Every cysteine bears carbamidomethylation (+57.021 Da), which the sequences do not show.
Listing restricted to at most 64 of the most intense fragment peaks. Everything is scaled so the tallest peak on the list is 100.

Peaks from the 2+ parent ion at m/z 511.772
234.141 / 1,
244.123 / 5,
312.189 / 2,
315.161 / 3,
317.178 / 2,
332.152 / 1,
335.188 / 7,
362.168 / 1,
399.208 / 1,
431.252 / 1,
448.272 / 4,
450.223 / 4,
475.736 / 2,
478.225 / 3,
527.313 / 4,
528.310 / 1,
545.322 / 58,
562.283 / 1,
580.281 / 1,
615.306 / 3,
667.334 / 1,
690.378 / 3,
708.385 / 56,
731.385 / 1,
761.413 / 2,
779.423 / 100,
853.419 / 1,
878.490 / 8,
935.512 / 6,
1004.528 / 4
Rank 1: SGVAYPITSK, 99%
Modifications: none; Theoretical neutral mass: 1021.5444 Da; Cleavages seen: 8 of 9; From protein: Endoplasmic reticulum chaperone BiP (PDIGIT_LOCUS5104, A0A9W4U9G3); Position in protein: 646-655; Precursor neutral mass: 1021.529 Da; Order not fixed by the main ion series: S9-K10
Fragment ions: 234.141 (y2), 335.188 (y3), 448.272 (y4), 545.322 (y5), 708.385 (y6), 779.423 (y7), 878.490 (y8), 935.512 (y9), 244.123 (b3), 315.161 (b4), 478.225 (b5), 317.178 (y3-H2O), 431.252 (y4-NH3), 527.313 (y5-H2O), 690.378 (y6-H2O), 761.413 (y7-H2O), 312.189 (internal PIT)

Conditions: Sample species: Periconia digitata. Experimental condition: strain: Y3 (CNCM I-4278); material: mycelium. The digestion used trypsin. Acquisition was done on timsTOF Pro.